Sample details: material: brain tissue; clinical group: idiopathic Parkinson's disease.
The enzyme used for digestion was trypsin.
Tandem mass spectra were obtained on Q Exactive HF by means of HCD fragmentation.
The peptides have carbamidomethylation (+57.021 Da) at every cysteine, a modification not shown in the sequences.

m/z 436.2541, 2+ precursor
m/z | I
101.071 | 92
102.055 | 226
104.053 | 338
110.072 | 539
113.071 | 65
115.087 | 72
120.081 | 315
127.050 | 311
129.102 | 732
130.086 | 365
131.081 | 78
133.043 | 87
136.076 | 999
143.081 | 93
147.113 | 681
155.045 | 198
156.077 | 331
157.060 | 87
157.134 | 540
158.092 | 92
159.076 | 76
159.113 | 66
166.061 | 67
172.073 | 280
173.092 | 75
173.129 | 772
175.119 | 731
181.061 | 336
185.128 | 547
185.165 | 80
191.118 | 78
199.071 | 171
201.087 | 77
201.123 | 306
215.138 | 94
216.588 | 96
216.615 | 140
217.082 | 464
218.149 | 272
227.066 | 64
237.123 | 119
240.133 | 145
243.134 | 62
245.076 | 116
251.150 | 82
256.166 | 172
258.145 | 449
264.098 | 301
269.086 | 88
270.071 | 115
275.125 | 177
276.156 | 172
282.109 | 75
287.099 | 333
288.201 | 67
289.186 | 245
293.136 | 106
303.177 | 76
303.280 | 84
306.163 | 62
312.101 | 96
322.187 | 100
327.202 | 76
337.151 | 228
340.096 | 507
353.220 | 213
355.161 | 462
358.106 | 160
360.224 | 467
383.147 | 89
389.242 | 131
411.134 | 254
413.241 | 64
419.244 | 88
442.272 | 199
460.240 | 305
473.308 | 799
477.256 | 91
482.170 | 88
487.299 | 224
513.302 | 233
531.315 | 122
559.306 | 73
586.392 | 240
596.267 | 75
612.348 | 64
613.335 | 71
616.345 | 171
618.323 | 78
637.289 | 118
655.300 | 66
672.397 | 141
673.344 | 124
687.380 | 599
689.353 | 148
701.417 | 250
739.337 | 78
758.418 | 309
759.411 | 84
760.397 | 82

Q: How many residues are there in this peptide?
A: Peptide length = 8 residues.

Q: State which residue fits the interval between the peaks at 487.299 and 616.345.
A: The separation is 129.046, consistent with glutamate (E) at residue mass 129.043.

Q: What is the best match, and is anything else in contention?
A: LAAELQAR (confidence 99%)

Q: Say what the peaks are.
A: y1 (175.12); y4 (487.30); y5 (616.35); y6 (687.38); y7 (758.42); b2 (185.13); b3 (256.17); y1-NH3 (158.09); a2 (157.13); immonium Q (101.07); immonium E (102.06)
Apparently also in the isolation window: GNDIIAAAK (2+), giving y1 (147.11); b2 (172.07); y2 (218.15); b3 (287.10); y3 (289.19); y4 (360.22); y5 (473.31); y6 (586.39); y7 (701.42)